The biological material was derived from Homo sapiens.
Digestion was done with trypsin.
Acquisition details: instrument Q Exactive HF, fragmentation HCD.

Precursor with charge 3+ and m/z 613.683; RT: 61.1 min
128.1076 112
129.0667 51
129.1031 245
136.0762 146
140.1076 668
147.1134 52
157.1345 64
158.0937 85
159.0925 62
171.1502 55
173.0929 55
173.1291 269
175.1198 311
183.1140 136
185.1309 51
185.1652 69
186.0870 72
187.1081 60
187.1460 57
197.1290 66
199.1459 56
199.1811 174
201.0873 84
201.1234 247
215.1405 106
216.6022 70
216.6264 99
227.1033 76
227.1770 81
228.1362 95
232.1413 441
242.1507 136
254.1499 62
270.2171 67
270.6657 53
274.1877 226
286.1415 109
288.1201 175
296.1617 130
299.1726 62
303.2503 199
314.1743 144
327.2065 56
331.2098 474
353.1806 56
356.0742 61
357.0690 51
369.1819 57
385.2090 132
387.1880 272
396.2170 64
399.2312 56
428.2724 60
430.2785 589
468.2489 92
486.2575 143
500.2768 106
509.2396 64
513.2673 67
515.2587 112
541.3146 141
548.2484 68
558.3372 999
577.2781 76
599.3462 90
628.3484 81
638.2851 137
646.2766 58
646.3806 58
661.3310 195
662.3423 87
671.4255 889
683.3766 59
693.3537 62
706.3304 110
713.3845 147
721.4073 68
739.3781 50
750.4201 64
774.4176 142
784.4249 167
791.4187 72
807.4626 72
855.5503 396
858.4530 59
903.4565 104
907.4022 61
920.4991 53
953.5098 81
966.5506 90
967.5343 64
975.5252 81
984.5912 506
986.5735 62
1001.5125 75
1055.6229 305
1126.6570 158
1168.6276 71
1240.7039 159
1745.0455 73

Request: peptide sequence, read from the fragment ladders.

In neutral form, the 3+ precursor at m/z 613.683 has a mass of 1838.027 Da.

Start at 19.018 (water plus a proton) and follow the y series from the C-terminus:
y1 175.1198: +156.1020 = R
y2 232.1413: +57.0215 = G
y3 331.2098: +99.0685 = V
y4 430.2785: +99.0687 = V
y5 558.3372: +128.0587 = Q
y6 671.4255: +113.0883 = L/I
y? 855.5503: +184.1248 = a mass that would fit A + L/I
y? 984.5912: +129.0409 = E
y? 1055.6229: +71.0317 = A
y? 1126.6570: +71.0341 = A
y? 1240.7039: +114.0469 = N
Spacing between the final y ion and MH+: 598.33 = unidentified residues

b series, read from the N-terminus, beginning at a proton (1.007):
b2 201.1234: +200.1161 = a mass that would fit L/I + S, or T + V
b? 387.1880: +186.0646 = a mass that would fit W, or A + D, or E + G
b? 486.2575: +99.0695 = V
b? 599.3462: +113.0887 = L/I
b? 713.3845: +114.0383 = N
b? 784.4249: +71.0404 = A
b? 1168.6276: +384.2027 = unidentified residues

These steps get as far as [gap 200.1161][gap 186.0646]VLNAAE[gap 184.1248]LQVVGR, leaving the gaps open. L is written for L/I.

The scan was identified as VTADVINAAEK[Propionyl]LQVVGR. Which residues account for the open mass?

VT accounts for the 200.1161 gap (calc. 200.116).
AD accounts for the 186.0646 gap (calc. 186.064).
K[Propionyl] accounts for the 184.1248 gap (calc. 184.121).
Whole peptide: calculated 1838.026 Da, measured 1838.027.

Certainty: probable, 90%
Labelled peaks: 175.1198 is y1, 232.1413 is y2, 331.2098 is y3, 430.2785 is y4, 558.3372 is y5, 671.4255 is y6, 855.5503 is y7, 428.2724 is y7++, 984.5912 is y8, 1055.6229 is y9, 1126.6570 is y10, 1240.7039 is y11, 201.1234 is b2, 387.1880 is b4, 486.2575 is b5, 599.3462 is b6, 713.3845 is b7, 784.4249 is b8, 1168.6276 is b11, 158.0937 is y1-NH3, 541.3146 is y5-NH3, 183.1140 is b2-H2O, 254.1499 is b3-H2O, 369.1819 is b4-H2O, 468.2489 is b5-H2O, 173.1291 is a2, 171.1502 is internal-VV-CO, 173.0929 is internal-TA, 186.0870 is internal-NA, 199.1459 is internal-VV, 201.0873 is internal-AE, 228.1362 is internal-IN, 242.1507 is internal-LQ, 286.1415 is internal-ADV, 288.1201 is internal-TAD, 296.1617 is internal-EK[Propionyl]-H2O, 299.1726 is internal-INA, 314.1743 is internal-EK[Propionyl], 327.2065 is internal-VIN, 385.2090 is internal-AEK[Propionyl]